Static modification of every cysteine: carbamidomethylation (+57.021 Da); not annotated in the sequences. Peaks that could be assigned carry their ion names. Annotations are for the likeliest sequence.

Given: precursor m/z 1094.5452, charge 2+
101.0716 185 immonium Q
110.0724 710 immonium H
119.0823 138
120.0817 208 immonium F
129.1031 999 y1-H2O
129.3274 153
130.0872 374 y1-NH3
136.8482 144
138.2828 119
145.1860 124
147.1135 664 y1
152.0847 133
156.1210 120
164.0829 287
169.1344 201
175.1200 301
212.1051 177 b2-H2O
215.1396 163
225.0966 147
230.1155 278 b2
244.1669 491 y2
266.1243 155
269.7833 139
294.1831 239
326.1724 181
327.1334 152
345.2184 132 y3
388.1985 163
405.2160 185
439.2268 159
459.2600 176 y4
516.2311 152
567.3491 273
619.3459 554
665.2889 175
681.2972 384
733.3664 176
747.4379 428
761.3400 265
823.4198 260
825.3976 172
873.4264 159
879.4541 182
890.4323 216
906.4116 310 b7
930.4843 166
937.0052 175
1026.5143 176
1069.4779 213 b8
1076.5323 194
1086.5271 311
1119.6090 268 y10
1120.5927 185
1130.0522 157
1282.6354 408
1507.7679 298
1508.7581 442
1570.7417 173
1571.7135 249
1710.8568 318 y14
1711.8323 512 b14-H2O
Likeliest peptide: TQTFQHYYPYTSLVNTPK
Assignment confidence: 98%
Other contenders: none close
PTMs: none
Calculated mass: 2187.0637 Da
Precursor mass error: +5.6 ppm
Share of listed intensity explained: 38%
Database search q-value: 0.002
Protein: N-acetylglucosaminylphosphatidylinositol deacetylase (CAALFM_C110320WA, A0A1D8PEU2)
Position in protein: 41-58
Organism: Candida albicans

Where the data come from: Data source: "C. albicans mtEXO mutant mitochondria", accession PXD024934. The biological material was derived from Candida albicans. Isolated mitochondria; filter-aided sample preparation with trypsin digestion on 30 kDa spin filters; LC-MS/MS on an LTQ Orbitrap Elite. Enzyme used for proteolysis: trypsin. Instrument: LTQ Orbitrap Elite, HCD.